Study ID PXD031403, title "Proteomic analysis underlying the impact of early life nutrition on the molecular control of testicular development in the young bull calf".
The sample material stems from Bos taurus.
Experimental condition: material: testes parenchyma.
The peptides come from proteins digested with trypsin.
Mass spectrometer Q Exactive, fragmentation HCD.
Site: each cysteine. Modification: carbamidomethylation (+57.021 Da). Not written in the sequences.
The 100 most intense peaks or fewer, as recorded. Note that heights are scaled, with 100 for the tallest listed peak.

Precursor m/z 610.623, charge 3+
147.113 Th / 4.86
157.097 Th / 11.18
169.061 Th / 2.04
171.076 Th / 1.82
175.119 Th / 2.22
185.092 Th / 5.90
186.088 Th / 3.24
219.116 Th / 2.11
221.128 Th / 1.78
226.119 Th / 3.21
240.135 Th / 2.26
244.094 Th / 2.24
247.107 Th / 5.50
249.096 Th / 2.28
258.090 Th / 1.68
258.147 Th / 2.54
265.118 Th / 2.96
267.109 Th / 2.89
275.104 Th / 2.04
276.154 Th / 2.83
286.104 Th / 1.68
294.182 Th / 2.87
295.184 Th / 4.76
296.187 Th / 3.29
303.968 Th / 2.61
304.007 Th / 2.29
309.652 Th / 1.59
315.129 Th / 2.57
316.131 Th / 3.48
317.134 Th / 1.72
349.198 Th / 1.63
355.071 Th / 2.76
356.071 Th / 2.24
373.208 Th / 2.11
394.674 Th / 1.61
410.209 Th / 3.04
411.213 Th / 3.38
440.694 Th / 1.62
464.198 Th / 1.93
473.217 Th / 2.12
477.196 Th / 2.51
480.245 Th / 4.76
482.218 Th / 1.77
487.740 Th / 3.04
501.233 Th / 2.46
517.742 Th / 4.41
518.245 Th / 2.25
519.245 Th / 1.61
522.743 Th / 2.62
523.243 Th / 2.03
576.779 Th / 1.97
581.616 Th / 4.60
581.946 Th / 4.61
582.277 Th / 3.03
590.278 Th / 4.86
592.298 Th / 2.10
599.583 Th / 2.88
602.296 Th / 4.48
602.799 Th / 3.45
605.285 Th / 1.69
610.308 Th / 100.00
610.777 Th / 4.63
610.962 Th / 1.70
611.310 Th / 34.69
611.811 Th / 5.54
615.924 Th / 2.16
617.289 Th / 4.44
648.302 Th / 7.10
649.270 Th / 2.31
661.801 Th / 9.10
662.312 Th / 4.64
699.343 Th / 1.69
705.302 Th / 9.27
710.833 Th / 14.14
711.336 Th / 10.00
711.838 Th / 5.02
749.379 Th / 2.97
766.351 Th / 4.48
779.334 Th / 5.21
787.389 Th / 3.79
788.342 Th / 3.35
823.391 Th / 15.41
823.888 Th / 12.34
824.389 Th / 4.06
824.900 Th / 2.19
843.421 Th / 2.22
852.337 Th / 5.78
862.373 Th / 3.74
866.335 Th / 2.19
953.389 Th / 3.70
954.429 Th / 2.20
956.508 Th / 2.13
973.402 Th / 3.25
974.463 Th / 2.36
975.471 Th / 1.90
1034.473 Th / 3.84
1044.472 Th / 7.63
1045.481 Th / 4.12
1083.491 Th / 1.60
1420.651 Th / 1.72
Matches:
#1 SPPQPAAHPCPEEAVSR - very likely, 90%
Molecular formula: C77H120N24O26S; Theoretical neutral mass: 1828.8526 Da; Matched intensity: 27%; Bonds covered: 7 of 16; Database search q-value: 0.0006; Taxon: Bos taurus; Order taken from the database: P3-Q4, A6-H8, P9-C10, P11-S16
Labelled peaks:
175.12 → y1+ +R
787.39 → y7+
1044.47 → y9+ +PC
522.74 → y9++
662.31 → y12++ +AAH
1420.65 → y13+ +P
710.83 → y13++
823.39 → y15++ +PQ
581.62 → y16+++ +P
185.09 → b2+ +SP
410.21 → b4+ +PQ
766.35 → y14-NH3++
157.10 → a2+
240.14 → internal PAA
258.15 → internal AVS
523.24 → y9++ 13C
581.95 → y16+++ 13C
582.28 → y16+++ 13C2
711.34 → y13++ 13C
711.84 → y13++ 13C2
823.89 → y15++ 13C
824.39 → y15++ 13C2
1045.48 → y9+ 13C
Probable co-eluting peptide: KQEDFMTTM[+15.9949]DANEEK (3+), giving y1+ 147.11, y2+ 276.15, b4+ 501.23, y4+ 519.25, y5+ 590.28, b5+ 648.30, y6+ 705.30, b6+ 779.33, y7+ 852.34, y8+ 953.39